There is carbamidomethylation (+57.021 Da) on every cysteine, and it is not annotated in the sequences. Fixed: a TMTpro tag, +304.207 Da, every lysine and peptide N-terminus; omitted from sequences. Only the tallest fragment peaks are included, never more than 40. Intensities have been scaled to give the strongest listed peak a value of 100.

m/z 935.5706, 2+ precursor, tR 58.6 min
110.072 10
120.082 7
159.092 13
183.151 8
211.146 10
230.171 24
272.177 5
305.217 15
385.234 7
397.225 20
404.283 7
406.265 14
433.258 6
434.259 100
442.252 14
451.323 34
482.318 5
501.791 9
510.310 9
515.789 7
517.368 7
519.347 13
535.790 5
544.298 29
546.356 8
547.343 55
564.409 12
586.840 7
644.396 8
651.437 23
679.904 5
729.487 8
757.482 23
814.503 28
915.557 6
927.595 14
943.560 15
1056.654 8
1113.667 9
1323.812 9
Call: EIPLWIYSLK
Chance of being right: 99%
Could also be: nothing close
Molecular formula: C79[13C]14H146N14[15N]4O21
Monoisotopic mass: 1869.1261 Da
Error: +0.3 ppm
Taxon: Mus musculus
Measured neutral mass: 1869.127 Da
Residues the ladder does not order: none
Fragment matches:
159.092  immonium W
183.151  IP-CO internal
211.146  IP internal
305.217  tag ion
397.225  PLW internal
406.265  a1
434.259  b1
451.323  y1
510.310  IPLW internal
519.347  a2
547.343  b2
564.409  y2
644.396  b3
651.437  y3
729.487  a4
757.482  b4
814.503  y4
927.595  y5
943.560  b5
1056.654  b6
1113.667  y6
1323.812  y8

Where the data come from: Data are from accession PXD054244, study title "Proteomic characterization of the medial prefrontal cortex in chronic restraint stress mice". The origin of the sample is Mus musculus. Conditions of this sample: material: medial prefrontal cortex. The protease here was trypsin. The measurements were made on Orbitrap Fusion Lumos.